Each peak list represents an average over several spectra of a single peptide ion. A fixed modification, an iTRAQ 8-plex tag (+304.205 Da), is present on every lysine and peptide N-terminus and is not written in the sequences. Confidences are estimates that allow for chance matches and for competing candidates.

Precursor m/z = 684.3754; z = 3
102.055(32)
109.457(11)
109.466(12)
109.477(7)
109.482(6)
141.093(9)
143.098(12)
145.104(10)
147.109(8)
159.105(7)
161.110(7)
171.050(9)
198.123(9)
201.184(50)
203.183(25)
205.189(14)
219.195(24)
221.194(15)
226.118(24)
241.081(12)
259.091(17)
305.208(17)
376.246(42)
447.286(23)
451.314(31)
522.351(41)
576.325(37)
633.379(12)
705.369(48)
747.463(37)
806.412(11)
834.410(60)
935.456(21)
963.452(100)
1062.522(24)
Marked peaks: {"y1": 451.31, "y2": 522.35, "y4": 747.46, "b1": 376.25, "b2": 447.29, "b3": 576.33, "b4": 705.37, "b5": 834.41, "b6": 963.45, "b7": 1062.52, "y3-NH3": 633.38, "a5": 806.41, "a6": 935.46, "int(PQ-CO)": 198.12, "int(PQ)": 226.12, "int(EE-H2O)": 241.08, "int(EE)": 259.09, "imm. E": 102.06, "whole tag": 305.21}
Match: AAEEEEVIEPQAK (firm)
Mods: only the fixed ones | Molecular formula: C75[13C]14H147N21[15N]2O31 | Calculated monoisotopic mass: 2050.1044 Da | Share of listed intensity explained: 72% | Organism: Arabidopsis thaliana

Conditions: The sample comes from Arabidopsis thaliana. Spectra were acquired by HCD fragmentation.